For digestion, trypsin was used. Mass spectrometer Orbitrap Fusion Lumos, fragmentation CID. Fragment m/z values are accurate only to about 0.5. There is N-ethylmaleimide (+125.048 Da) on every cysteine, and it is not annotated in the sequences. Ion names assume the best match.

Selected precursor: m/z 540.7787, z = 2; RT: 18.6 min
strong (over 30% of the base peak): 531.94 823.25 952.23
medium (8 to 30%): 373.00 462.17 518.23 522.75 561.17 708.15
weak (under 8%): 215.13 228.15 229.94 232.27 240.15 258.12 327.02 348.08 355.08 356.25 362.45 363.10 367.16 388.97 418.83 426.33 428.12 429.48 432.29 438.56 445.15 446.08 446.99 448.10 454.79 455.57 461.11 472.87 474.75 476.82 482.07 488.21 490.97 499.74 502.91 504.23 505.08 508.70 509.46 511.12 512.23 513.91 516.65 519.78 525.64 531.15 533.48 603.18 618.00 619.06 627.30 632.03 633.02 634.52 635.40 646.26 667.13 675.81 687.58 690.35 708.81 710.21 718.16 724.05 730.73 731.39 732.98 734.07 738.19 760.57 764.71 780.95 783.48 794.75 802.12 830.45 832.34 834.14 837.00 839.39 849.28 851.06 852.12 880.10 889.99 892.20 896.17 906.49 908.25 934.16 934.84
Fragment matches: 363.10 [y3], 462.17 [y4], 561.17 [y5], 708.15 [y6], 823.25 [y7], 952.23 [y8], 258.12 [b2], 373.00 [b3], 619.06 [b5], 718.16 [b6], 849.28 [b7], 229.94 [a2], 531.94 [precursor-H2O++]
ID: KEDFVVMGR
Confidence: very high
Cleavages seen: 7 of 8 | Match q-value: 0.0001 | Neutral mass: 1079.543 Da | Stretches of unproven order: G8-R9